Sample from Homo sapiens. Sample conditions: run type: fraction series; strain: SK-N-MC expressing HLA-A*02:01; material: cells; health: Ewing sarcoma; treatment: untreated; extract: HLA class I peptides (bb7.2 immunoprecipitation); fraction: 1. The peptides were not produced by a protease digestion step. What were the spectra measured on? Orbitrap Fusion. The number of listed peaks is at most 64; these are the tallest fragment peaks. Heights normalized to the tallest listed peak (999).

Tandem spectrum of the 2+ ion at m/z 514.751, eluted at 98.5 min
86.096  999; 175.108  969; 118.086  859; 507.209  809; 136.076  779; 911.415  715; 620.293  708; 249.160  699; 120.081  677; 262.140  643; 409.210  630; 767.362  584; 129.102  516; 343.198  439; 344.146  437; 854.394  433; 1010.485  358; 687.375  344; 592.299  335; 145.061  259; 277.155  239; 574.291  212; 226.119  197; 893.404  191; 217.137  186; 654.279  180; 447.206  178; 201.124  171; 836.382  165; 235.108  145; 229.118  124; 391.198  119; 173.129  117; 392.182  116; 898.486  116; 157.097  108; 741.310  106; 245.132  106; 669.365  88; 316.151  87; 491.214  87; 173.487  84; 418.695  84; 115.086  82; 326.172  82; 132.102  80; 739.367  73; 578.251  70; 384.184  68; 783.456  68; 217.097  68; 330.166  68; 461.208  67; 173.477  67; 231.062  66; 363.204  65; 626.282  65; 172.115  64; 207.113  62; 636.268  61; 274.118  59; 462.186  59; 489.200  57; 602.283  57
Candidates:
- YIDDIFSGV - secure
Molecular formula: C48H69N9O16
Matched intensity: 74%
Source protein: Testis-expressed protein 9 (TEX9, Q8N6V9)
Species: Homo sapiens
Observed mass: 1027.487 Da
Peaks accounted for: {"86.096": "imm. L/I", "175.108": "y2", "118.086": "y1", "507.209": "b4", "136.076": "imm. Y", "911.415": "b8", "620.293": "b5", "249.160": "a2", "120.081": "imm. F", "262.140": "y3", "409.210": "y4", "767.362": "b6", "344.146": "int(IDD)", "854.394": "b7", "592.299": "a5", "145.061": "int(SG)", "277.155": "b2", "893.404": "b8-H2O", "201.124": "int(ID-CO)", "836.382": "b7-H2O", "235.108": "int(FS)", "229.118": "int(ID)", "391.198": "y4-H2O", "392.182": "b3", "157.097": "y2-H2O", "491.214": "int(DDIF)", "739.367": "a6", "217.097": "int(FS-H2O)", "231.062": "int(DD)", "207.113": "int(FS-CO)", "489.200": "b4-H2O", "602.283": "b5-H2O"}